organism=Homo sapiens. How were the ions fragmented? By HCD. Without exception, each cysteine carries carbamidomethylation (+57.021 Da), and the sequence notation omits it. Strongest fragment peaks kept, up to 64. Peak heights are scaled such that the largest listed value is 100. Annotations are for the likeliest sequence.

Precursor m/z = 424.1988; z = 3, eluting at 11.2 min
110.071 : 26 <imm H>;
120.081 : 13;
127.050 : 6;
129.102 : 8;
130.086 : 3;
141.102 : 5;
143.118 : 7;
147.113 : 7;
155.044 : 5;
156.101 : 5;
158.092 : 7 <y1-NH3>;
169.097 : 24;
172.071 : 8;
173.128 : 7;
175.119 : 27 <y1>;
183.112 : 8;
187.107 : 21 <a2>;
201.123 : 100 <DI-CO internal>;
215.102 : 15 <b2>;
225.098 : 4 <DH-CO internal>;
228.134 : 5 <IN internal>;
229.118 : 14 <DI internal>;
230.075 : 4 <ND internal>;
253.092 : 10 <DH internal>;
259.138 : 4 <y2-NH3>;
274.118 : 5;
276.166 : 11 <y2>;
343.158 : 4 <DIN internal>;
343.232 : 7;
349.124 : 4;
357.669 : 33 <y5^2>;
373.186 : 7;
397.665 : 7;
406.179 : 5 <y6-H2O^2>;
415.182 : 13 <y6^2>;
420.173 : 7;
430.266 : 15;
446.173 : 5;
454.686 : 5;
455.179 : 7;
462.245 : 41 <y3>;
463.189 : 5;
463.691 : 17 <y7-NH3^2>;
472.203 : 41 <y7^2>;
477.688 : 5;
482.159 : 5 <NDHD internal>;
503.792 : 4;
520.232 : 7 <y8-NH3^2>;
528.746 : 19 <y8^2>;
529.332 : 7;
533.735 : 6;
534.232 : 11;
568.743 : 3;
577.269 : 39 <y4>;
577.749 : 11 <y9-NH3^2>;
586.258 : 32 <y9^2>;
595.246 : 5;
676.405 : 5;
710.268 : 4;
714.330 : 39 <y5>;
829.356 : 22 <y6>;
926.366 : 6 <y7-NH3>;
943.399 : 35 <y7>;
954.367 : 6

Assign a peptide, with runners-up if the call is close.
VDINDHDWTR [almost certain, 99%]

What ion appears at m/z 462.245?
The identity of the m/z 462.245 peak is y3: the last 3 residues (WTR), charge 1+.

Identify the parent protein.
Semenogelin-2 (SEMG2, Q02383), residues 71 to 80.

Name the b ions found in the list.
b2.

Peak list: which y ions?
y1, y2, y3, y4, y5, y6, y7, y8 and y9.